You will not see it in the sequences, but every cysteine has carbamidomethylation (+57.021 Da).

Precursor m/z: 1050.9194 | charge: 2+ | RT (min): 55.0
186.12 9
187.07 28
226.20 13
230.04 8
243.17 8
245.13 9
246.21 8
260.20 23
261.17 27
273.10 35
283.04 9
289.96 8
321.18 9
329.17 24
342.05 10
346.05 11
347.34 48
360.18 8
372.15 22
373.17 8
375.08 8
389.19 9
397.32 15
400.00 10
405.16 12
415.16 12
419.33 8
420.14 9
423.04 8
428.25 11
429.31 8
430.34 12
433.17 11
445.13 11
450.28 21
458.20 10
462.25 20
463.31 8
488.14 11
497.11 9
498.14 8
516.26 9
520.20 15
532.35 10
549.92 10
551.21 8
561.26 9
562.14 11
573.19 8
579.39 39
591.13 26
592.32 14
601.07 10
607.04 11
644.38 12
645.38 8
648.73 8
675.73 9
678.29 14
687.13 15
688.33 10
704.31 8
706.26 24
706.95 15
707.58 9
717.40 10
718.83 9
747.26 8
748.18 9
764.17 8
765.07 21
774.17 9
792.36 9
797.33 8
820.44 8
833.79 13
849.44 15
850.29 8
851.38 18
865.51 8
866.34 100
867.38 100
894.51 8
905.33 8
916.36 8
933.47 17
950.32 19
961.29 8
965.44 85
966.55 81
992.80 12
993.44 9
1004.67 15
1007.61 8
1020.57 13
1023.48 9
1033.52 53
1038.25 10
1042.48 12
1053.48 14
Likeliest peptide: VSGQCCEEWVCDEDSIK, 99%
Precursor error: +0.4 ppm; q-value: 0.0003; Observed mass: 2099.824 Da
Fragment ions: [(866.34, "y7"), (965.44, "y8"), (347.34, "y3"), (187.07, "b2"), (329.17, "y3-H2O"), (706.26, "y6"), (260.20, "y2"), (372.15, "b4"), (462.25, "y4"), (950.32, "b8"), (226.20, "b3-H2O"), (532.35, "b5"), (243.17, "y2-NH3"), (865.51, "y13(2+)"), (463.31, "y4+i")]

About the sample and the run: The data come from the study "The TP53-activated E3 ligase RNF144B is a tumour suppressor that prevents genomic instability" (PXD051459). In terms of species, the sample is from Mus musculus. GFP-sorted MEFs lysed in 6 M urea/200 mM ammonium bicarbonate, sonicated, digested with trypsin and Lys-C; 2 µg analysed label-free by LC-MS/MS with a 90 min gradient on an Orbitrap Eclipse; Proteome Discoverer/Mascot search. Recorded for this sample: material: oncogene-expressing (E1A, HRas G12V) mouse embryonic fibroblasts; genotype: control shRNA (Renilla); medium: DMEM with 10% FBS. Digestion protease: trypsin. Peptides were fragmented with HCD and the spectra were recorded on Orbitrap Eclipse. The fragment scans are low resolution (about ±0.5 m/z).